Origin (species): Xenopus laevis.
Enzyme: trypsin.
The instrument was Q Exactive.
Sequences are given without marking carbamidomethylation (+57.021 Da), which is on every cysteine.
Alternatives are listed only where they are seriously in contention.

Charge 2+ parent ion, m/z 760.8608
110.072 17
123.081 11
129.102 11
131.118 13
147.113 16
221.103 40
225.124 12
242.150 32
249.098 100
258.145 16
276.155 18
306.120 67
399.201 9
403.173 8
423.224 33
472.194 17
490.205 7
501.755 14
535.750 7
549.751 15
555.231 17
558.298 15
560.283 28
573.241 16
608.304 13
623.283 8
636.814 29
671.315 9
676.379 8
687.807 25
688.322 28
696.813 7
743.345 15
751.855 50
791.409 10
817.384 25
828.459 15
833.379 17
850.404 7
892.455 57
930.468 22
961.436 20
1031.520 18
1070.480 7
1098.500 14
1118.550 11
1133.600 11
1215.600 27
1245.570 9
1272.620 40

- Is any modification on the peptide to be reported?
  Yes. Modification entry: cyclisation to pyroglutamate on the N-terminus.

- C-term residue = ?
  Lysine (K)

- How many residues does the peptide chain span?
  Peptide length = 13 residues.

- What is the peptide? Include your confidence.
  (pyro)-QHGPSTLEQHFEK, secure

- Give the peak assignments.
  147.113 (y1) | 276.155 (y2) | 423.224 (y3) | 560.283 (y4) | 817.384 (y6) | 930.468 (y7) | 1031.520 (y8) | 1118.550 (y9) | 1215.600 (y10) | 608.304 (y10++) | 1272.620 (y11) | 636.814 (y11++) | 249.098 (b2) | 306.120 (b3) | 403.173 (b4) | 490.205 (b5) | 833.379 (b8) | 961.436 (b9) | 1098.500 (b10) | 549.751 (b10++) | 1245.570 (b11) | 623.283 (b11++) | 687.807 (b12++) | 129.102 (y1-H2O) | 258.145 (y2-H2O) | 671.315 (y5-NH3) | 472.194 (b5-H2O) | 573.241 (b6-H2O) | 221.103 (a2) | 751.855 (parent-H2O++) | 110.072 (Imm-H)

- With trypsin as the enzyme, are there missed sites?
  The peptide contains none.

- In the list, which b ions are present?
  b2, b3, b4, b5, b8, b9, b10, b11 and b12.

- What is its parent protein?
  Vitellogenin-B2 (vtgb1.S, A0A8J0V274), residues 937 to 949; the same sequence is also encoded elsewhere (other genes: 1).